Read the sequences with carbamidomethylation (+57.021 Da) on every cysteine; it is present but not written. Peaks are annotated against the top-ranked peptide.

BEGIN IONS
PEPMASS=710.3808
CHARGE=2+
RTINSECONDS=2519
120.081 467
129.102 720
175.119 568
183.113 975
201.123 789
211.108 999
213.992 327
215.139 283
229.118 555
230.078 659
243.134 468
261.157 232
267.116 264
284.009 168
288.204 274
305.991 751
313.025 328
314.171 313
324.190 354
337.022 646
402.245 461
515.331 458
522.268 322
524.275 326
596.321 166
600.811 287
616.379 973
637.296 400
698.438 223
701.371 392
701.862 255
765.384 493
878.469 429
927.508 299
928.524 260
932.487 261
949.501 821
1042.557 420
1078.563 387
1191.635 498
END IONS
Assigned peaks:
120.08  Imm-F
129.10  y1-H2O
201.12  a2
211.11  b2-H2O
215.14  internal-IE-CO
229.12  b2
230.08  internal-DN
243.13  internal-IE
261.16  y2
314.17  internal-IEA
324.19  b3-H2O
522.27  y4
524.28  b5-H2O
596.32  y10 2+
637.30  y5
701.37  p-H2O 2+
701.86  p-NH3 2+
765.38  y6
878.47  y7
932.49  y8-NH3
949.50  y8
1078.56  y9
1191.64  y10
Peptide: [Acetyl]-SVIEALKDNFNK
Reliability: very high
Modifications: acetylation on the N-terminus; Elemental formula: C63H102N16O21; Error: +4.6 ppm; Share of listed intensity explained: 58%; Protein's organism: Homo sapiens; Measured neutral mass: 1418.747 Da

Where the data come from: The sample was taken from Homo sapiens. Digestion protease: trypsin. MS/MS fragmentation: HCD.